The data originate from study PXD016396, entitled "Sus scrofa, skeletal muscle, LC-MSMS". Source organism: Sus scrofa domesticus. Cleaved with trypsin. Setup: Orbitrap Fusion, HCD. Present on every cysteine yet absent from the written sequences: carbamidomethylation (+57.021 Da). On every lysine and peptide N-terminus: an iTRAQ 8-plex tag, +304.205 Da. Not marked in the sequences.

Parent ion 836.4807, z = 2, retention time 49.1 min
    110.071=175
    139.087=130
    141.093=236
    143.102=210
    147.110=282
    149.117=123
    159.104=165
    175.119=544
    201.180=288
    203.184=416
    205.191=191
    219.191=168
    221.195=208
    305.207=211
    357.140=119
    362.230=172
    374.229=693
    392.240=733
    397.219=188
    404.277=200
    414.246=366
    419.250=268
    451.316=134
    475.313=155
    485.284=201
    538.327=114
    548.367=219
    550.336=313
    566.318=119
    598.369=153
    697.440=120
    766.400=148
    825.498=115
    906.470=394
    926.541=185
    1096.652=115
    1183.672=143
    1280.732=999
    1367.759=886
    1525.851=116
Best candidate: SPSGLTQVLAPAAR (confidence 0.99)
Chemical formula: C66[13C]7H126N21[15N]O22
Cleavages seen: 10 of 13
Order not shown by the fragments: G4-L5, P11-A13
Peaks accounted for: y1 175.119; y4 414.246; y5 485.284; y6 598.369; y7 697.440; y8 825.498; y9 926.541; y11 1096.652; y12 1183.672; y13 1280.732; b1 392.240; y4-NH3 397.219